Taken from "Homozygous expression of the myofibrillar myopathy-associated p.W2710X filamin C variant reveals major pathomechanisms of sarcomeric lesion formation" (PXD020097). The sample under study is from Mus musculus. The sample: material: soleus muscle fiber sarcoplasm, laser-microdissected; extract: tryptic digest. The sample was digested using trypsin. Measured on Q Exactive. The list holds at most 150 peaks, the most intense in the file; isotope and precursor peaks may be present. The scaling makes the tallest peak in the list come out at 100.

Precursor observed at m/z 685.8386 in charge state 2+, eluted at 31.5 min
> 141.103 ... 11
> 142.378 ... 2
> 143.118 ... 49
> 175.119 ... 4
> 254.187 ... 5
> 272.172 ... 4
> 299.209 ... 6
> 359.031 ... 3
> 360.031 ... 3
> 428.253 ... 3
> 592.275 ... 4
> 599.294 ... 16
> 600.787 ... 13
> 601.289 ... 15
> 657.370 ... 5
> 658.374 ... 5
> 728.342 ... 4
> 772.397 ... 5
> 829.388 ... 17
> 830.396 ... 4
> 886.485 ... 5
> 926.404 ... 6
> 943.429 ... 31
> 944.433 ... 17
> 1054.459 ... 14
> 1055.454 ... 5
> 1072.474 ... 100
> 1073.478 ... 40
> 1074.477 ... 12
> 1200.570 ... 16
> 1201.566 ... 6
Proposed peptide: (cam)-LKENTEYNFR
Reliability: good, 85%
Elemental formula: C60H91N17O20
Share of listed intensity explained: 89%
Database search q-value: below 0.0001
Protein: Titin (Ttn, A2ASS6)
Position in protein: 26857-26866
Observed mass: 1369.663 Da
Peak annotations: 143.118 = a1 | 175.119 = y1 | 299.209 = b2 | 428.253 = b3 | 592.275 = y9-NH3++ | 599.294 = y4 | 600.787 = y9++ | 601.289 = y9++ M+1 | 728.342 = y5 | 829.388 = y6 | 830.396 = y6 M+1 | 926.404 = y7-NH3 | 943.429 = y7 | 944.433 = y7 M+1 | 1054.459 = y8-H2O | 1055.454 = y8-H2O M+1 | 1072.474 = y8 | 1073.478 = y8 M+1 | 1074.477 = y8 M+2 | 1200.570 = y9 | 1201.566 = y9 M+1